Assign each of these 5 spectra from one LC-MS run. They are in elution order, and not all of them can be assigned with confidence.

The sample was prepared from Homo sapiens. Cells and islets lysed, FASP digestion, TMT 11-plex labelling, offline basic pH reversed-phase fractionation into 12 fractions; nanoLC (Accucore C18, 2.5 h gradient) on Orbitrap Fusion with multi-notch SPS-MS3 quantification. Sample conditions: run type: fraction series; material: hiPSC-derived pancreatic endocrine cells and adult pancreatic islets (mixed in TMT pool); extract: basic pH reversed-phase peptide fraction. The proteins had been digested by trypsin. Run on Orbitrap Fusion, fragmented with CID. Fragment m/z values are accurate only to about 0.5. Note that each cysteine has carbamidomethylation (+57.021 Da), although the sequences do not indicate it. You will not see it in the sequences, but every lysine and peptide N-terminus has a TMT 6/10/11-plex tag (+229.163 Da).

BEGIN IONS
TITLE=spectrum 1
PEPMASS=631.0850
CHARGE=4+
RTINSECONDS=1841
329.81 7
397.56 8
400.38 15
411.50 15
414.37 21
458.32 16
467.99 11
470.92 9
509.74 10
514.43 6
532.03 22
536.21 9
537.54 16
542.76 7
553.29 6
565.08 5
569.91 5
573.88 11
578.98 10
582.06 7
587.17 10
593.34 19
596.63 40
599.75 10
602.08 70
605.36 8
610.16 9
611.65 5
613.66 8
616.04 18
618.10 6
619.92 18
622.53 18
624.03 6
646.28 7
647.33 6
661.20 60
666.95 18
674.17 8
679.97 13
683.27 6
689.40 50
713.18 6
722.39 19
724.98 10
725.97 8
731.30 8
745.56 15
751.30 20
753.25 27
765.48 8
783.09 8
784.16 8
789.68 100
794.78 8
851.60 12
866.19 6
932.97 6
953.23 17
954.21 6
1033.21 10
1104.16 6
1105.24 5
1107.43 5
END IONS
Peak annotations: none made
Interpretation: no confident match
Neutral mass: 2520.311 Da

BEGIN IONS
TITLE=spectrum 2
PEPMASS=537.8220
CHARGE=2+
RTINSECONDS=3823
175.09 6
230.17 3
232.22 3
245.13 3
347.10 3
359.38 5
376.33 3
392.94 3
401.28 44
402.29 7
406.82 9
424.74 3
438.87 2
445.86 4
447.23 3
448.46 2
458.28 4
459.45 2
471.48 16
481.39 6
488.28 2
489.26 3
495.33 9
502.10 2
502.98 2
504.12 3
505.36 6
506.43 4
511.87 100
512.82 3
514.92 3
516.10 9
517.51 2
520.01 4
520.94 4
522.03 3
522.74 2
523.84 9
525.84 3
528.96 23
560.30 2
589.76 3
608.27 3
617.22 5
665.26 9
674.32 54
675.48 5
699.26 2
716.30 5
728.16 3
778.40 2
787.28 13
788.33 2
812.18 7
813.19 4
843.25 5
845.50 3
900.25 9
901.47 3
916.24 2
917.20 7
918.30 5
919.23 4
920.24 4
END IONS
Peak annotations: {"674.32": "b4", "401.28": "y3", "528.96": "p-H2O^2", "787.28": "b5", "516.10": "y4", "900.25": "b6", "402.29": "y3 13C", "175.09": "y1", "675.48": "b4 13C", "716.30": "y6", "788.33": "b5 13C"}
Interpretation: EISDLLR [15%]; alternatively ELSDLIR [15%]
These differ only by I and L, which have the same mass.
Neutral mass: 1073.629 Da

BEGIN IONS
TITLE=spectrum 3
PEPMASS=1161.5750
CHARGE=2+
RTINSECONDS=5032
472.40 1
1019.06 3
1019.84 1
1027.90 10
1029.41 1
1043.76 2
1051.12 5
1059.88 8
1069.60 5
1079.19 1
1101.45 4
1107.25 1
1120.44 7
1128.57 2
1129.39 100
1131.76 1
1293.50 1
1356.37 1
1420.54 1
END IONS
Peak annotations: none made
Interpretation: unidentified
Neutral mass: 2321.135 Da

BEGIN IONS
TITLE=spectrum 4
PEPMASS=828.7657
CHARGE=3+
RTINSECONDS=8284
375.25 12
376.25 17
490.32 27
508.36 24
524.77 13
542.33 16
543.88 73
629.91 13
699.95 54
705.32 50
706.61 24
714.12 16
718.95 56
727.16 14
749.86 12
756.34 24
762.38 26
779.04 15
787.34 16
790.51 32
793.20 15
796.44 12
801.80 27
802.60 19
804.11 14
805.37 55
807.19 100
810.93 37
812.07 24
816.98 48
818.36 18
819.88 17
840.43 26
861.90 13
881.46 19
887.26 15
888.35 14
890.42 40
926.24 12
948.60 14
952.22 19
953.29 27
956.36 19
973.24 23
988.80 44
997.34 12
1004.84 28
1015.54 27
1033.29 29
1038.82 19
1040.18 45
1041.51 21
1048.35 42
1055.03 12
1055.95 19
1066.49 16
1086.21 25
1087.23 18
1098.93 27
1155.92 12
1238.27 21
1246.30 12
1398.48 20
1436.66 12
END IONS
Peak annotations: none made
Interpretation: no reliable match
Neutral mass: 2483.275 Da

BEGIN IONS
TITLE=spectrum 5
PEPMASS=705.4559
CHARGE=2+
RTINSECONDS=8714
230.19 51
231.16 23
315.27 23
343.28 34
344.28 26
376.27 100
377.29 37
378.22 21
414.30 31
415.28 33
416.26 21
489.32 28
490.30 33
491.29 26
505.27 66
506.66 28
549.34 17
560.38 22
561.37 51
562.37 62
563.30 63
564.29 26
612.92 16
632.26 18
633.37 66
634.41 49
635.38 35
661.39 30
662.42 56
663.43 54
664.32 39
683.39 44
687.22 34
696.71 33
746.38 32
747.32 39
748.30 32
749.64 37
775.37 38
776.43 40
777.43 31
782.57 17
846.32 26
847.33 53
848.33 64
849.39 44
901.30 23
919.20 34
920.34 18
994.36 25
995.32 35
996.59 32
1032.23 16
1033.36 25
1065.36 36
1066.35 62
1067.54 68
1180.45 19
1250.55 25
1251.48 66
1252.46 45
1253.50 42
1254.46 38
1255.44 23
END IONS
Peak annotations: {"1067.54": "y7", "561.37": "b3", "343.28": "b1", "490.30": "b2", "696.71": "p-H2O^2", "315.27": "a1"}
Interpretation: LFAKFGLR [45%]; alternatively LFAVRFAK [5%]
More than one peptide fits the precursor and some of the fragments.
Neutral mass: 1408.897 Da